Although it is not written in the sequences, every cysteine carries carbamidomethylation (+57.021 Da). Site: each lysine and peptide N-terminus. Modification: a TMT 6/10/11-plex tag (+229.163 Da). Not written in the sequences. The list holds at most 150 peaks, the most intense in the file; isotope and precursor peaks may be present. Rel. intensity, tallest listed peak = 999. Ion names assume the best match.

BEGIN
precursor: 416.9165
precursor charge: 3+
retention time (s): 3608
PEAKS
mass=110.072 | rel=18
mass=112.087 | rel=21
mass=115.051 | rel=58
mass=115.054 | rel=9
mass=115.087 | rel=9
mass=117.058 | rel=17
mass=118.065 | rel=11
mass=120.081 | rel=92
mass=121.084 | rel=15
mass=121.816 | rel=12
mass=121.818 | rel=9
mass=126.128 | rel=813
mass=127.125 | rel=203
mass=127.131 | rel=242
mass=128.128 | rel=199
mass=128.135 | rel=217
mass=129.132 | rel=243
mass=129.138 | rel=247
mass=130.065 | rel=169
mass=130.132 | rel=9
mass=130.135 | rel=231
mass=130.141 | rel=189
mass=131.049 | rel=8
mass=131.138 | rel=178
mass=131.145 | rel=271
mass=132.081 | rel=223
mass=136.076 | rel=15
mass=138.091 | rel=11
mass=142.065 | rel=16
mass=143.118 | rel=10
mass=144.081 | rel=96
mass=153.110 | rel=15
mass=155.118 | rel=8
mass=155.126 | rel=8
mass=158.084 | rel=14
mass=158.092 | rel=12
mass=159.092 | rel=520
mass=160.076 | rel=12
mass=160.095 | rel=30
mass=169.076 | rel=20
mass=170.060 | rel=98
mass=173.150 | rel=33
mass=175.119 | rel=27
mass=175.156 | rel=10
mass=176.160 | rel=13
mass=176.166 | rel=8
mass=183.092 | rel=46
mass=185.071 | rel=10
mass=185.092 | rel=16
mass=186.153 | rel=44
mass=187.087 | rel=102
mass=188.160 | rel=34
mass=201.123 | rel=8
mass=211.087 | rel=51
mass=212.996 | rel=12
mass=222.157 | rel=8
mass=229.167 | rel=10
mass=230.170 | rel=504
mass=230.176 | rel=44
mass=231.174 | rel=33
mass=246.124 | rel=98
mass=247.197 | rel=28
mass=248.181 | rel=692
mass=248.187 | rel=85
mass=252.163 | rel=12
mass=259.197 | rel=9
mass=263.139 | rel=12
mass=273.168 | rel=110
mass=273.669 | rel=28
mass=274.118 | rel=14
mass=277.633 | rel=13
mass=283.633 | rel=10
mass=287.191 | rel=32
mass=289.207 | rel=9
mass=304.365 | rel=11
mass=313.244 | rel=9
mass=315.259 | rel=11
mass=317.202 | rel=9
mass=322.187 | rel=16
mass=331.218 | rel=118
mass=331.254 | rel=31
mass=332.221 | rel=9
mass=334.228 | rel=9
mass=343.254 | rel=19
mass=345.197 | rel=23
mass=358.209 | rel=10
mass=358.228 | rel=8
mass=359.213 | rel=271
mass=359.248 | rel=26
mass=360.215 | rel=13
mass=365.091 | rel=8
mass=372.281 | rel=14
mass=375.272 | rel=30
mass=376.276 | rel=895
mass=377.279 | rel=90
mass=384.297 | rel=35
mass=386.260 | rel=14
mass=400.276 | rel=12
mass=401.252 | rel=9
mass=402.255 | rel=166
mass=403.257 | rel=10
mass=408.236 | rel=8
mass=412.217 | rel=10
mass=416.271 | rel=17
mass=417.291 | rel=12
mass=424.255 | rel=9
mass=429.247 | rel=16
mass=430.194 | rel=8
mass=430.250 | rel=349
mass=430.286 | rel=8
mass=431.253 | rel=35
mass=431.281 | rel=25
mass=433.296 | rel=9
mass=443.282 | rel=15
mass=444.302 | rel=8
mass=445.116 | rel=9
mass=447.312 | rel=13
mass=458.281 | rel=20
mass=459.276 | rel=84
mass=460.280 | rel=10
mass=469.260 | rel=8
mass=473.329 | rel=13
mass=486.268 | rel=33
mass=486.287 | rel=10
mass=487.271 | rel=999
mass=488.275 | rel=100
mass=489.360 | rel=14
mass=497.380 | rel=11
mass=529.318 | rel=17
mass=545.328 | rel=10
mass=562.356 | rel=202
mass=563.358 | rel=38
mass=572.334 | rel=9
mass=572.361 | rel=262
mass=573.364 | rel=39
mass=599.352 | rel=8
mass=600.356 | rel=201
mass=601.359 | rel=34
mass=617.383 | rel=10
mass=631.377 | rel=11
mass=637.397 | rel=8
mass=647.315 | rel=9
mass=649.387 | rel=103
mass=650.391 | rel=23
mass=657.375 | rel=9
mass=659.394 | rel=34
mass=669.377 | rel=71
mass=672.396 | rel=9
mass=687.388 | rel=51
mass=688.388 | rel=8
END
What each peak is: 126.128 -> reporter ion | 127.125 -> reporter ion | 127.131 -> reporter ion | 128.128 -> reporter ion | 128.135 -> reporter ion | 129.132 -> reporter ion | 129.138 -> reporter ion | 130.132 -> reporter ion | 130.135 -> reporter ion | 130.141 -> reporter ion | 131.138 -> reporter ion | 131.145 -> reporter ion | 159.092 -> W immonium | 160.095 -> W immonium M+1 | 201.123 -> internal LS | 230.170 -> intact tag | 231.174 -> intact tag M+1 | 246.124 -> internal SW-CO | 273.168 -> y(2)-NH3²⁺ | 273.669 -> y(2)-NH3²⁺ M+1 | 274.118 -> internal SW | 331.218 -> a(1) | 332.221 -> a(1) M+1 | 359.213 -> b(1) | 359.248 -> y(1)-NH3 | 360.215 -> b(1) M+1 | 376.276 -> y(1) | 377.279 -> y(1) M+1 | 402.255 -> a(2) | 403.257 -> a(2) M+1 | 430.250 -> b(2) | 431.253 -> b(2) M+1 | 459.276 -> a(3) | 460.280 -> a(3) M+1 | 469.260 -> b(3)-H2O | 487.271 -> b(3) | 488.275 -> b(3) M+1 | 545.328 -> y(2)-NH3 | 562.356 -> y(2) | 563.358 -> y(2) M+1 | 572.361 -> a(4) | 573.364 -> a(4) M+1 | 600.356 -> b(4) | 601.359 -> b(4) M+1 | 631.377 -> y(3)-H2O | 649.387 -> y(3) | 650.391 -> y(3) M+1 | 659.394 -> a(5) | 669.377 -> b(5)-H2O | 687.388 -> b(5) | 688.388 -> b(5) M+1
Proposed sequence: EAGLSWK
Reliability: 0.99
Mods: only the fixed ones
Molecular formula: C52[13C]8H95N11[15N]2O15
Share of listed intensity explained: 74%
Backbone bonds with an ion: 6 of 6
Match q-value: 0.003
Protein's organism: Homo sapiens
Precursor neutral mass: 1247.728 Da
Order not shown by the fragments: none

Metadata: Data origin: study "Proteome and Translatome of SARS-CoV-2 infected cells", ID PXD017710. Species sampled: Homo sapiens. Conditions of this sample: run type: fraction series; material: cells; fraction: 5. The enzyme used for digestion was trypsin. Note that the data were acquired on Q Exactive HF with HCD fragmentation.